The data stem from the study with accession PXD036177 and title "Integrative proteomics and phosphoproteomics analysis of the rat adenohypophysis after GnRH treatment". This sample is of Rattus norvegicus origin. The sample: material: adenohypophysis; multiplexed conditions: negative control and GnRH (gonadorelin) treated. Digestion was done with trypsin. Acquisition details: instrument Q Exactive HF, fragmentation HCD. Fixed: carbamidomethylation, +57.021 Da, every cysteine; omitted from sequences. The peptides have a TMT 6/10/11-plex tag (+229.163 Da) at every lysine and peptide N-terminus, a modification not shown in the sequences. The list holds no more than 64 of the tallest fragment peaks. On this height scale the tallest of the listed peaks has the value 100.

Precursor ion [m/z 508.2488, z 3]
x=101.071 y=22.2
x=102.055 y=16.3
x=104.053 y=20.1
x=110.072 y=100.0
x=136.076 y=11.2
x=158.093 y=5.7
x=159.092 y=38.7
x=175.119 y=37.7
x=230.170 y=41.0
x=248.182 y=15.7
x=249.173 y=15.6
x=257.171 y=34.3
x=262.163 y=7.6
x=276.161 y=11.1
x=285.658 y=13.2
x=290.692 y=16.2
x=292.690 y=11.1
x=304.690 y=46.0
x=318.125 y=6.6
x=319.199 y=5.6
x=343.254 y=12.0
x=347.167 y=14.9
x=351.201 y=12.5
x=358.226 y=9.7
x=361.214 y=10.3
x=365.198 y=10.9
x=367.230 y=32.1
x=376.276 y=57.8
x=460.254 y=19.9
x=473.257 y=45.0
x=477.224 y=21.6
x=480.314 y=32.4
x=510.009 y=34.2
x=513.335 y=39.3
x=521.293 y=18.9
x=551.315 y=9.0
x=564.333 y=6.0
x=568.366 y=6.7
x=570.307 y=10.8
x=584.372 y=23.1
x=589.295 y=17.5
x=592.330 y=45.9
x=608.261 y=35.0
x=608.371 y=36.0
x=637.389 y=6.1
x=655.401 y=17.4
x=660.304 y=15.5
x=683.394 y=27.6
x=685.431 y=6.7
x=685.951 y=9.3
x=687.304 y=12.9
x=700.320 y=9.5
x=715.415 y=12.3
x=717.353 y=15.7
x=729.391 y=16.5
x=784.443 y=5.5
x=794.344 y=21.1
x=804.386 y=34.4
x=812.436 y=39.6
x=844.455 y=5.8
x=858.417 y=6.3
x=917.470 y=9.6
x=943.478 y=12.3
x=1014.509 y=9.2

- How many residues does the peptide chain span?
  The peptide is 10 residues long.

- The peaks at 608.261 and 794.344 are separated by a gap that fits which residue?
  The two peaks differ by 186.083; this matches tryptophan (W), residue mass 186.079.

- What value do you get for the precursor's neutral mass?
  1521.725 Da = 3 × (m/z − 1.00728).

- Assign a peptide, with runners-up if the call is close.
  QYAHWMAACR 99%

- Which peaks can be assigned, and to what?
  101.071 (immonium Q), 104.053 (immonium M), 110.072 (immonium H), 136.076 (immonium Y), 158.093 (y1-NH3), 159.092 (immonium W), 175.119 (y1), 230.170 (cleaved tag), 318.125 (y2-NH3), 358.226 (b1), 365.198 (b4^2), 477.224 (y4), 521.293 (b2), 564.333 (a3), 592.330 (b3), 608.261 (y5), 729.391 (b4), 794.344 (y6)

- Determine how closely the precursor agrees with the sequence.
  The computed m/z is 508.2463; the error is therefore +4.8 ppm.

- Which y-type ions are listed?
  y1, y4, y5 and y6.

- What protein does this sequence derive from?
  FERM domain containing kindlin 2 (Fermt2, A0A8I6G699), residues 710 to 719.